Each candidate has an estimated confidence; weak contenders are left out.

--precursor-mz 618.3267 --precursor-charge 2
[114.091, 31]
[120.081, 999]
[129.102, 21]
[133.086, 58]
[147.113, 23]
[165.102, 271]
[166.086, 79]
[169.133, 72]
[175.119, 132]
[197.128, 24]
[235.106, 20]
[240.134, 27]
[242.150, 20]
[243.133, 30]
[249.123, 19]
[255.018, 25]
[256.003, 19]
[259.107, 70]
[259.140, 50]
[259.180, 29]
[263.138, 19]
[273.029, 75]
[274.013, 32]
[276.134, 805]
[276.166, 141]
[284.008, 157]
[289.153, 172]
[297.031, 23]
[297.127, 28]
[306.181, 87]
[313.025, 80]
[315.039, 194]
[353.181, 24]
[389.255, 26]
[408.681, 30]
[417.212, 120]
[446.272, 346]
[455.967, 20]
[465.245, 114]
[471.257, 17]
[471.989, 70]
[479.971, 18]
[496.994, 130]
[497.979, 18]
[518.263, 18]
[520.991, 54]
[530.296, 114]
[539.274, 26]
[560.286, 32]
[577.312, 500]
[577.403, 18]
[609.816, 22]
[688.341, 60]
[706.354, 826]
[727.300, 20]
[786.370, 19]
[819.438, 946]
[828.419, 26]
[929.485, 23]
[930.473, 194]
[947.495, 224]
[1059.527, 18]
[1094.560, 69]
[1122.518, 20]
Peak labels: 175.119: y1 +R, 276.166: y2 +T, 446.272: y4 +GL, 577.312: y5 +M, 706.354: y6 +E, 819.438: y7 +L, 947.495: y8 +Q, 1094.560: y9 +F, 289.153: b2 +(+42.01)-VF, 417.212: b3 +Q, 530.296: b4 +L, 259.140: y2-17, 560.286: y5-17, 688.341: y6-18, 929.485: y8-18, 930.473: y8-17, 465.245: y8-18^2, 539.274: y9-17^2, 114.091: a1, 609.816: p-17^2, 242.150: QL internal, 243.133: LE internal, 276.134: FQ internal, 518.263: FQLE internal, 120.081: Imm-F
Putative IDs:
1. (+42.01)-VFQLEMGLTR	0.99
Calculated monoisotopic mass: 1234.6380 Da
Intensity explained: 75%
Protein: Chondroitin sulfate N-acetylgalactosaminyltransferase 2 (CSGALNACT2, Q8N6G5)
Protein's organism: Homo sapiens
Neutral mass: 1234.639 Da
Order not fixed by the main ion series: G7-L8

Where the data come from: Source species: Homo sapiens. The sample was digested using trypsin. The spectra were recorded with HCD fragmentation.